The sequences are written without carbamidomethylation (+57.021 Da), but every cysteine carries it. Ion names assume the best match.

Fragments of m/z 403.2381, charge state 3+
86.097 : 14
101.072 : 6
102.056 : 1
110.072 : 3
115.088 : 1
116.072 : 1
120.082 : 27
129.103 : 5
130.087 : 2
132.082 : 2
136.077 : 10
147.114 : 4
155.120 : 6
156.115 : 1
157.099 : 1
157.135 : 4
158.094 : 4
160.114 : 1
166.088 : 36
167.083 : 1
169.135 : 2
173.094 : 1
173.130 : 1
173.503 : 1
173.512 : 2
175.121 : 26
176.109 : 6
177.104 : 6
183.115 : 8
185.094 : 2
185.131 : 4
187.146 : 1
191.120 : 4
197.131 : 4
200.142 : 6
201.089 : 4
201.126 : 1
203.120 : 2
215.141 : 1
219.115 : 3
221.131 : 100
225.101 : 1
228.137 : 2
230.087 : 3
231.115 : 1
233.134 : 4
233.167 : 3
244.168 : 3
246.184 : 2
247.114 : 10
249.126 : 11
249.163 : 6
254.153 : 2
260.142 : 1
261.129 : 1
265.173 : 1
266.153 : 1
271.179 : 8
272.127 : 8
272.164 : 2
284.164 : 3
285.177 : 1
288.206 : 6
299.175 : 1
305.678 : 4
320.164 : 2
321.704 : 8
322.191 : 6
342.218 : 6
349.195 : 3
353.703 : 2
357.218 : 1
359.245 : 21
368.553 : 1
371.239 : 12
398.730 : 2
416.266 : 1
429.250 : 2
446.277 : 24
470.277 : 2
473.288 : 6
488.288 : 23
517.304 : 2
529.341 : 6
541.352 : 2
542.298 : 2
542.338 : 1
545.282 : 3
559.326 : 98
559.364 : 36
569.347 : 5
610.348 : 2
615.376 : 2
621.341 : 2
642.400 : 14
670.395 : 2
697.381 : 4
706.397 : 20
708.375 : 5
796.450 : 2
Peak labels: [(175.121, "y1 +R"), (288.206, "y2 +I"), (359.245, "y3 +A"), (416.266, "y4 +G"), (473.288, "y5 +G"), (610.348, "y6 +H"), (305.678, "y6++"), (697.381, "y7 +S"), (349.195, "y7++"), (796.450, "y8 +V"), (398.730, "y8++"), (228.137, "b2 +NL"), (299.175, "b3 +A"), (517.304, "b11++"), (158.094, "y1-NH3"), (342.218, "y3-NH3"), (200.142, "a2"), (271.179, "a3"), (86.097, "L/I immonium"), (110.072, "H immonium")]
Possible identities:
  NLALVSHGGAIR (0.99)
Modifications: none; Error: +7.6 ppm; Bonds covered: 10 of 11; From protein: Broad-specificity phosphatase YOR283W (YOR283W, Q12040); Protein's organism: Saccharomyces cerevisiae; Neutral mass: 1206.692 Da

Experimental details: In terms of species, the sample is from Saccharomyces cerevisiae. The digestion used trypsin. For these spectra the fragmentation method was HCD.